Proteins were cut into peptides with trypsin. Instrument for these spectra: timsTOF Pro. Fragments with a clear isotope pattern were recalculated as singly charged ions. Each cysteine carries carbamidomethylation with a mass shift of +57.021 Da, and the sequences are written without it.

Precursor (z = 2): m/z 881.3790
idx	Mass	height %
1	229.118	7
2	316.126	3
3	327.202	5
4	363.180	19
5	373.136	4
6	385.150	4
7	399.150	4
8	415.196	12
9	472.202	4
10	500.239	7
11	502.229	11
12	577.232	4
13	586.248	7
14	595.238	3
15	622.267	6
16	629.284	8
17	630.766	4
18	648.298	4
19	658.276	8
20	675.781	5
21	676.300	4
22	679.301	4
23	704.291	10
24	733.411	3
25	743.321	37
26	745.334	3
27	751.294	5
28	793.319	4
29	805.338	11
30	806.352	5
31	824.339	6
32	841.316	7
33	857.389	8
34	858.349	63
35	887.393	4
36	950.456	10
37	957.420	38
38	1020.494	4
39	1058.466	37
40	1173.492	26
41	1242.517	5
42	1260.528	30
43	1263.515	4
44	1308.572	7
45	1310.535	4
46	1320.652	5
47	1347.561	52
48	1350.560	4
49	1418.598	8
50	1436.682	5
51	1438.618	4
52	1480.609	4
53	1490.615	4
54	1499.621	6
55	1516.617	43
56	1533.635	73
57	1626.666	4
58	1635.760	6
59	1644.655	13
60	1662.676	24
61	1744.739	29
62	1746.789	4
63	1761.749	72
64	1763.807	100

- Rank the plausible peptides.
  VEWSSDTVDNEHMGR
Match confidence: confident, 99%
Alternatives: none in contention

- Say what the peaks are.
  363.180 is y3 | 500.239 is y4 | 629.284 is y5 | 743.321 is y6 | 858.349 is y7 | 957.420 is y8 | 1058.466 is y9 | 1173.492 is y10 | 1260.528 is y11 | 630.766 is y11(2+) | 1347.561 is y12 | 1533.635 is y13 | 1662.676 is y14 | 229.118 is b2 | 415.196 is b3 | 502.229 is b4 | 704.291 is b6 | 805.338 is b7 | 1242.517 is y11-18 | 1516.617 is y13-17 | 1644.655 is y14-18 | 1761.749 is precursor

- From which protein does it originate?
  E3 ubiquitin-protein ligase PPP1R11 (Ppp1r11, Q8K1L5), residues 46 to 60.

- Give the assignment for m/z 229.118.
  The annotation at m/z 229.118 is b2, which stands for the first 2 residues (VE), charge 1+.

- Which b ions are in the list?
  b2, b3, b4, b6 and b7.

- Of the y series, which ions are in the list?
  y3, y4, y5, y6, y7, y8, y9, y10, y11, y12, y13 and y14.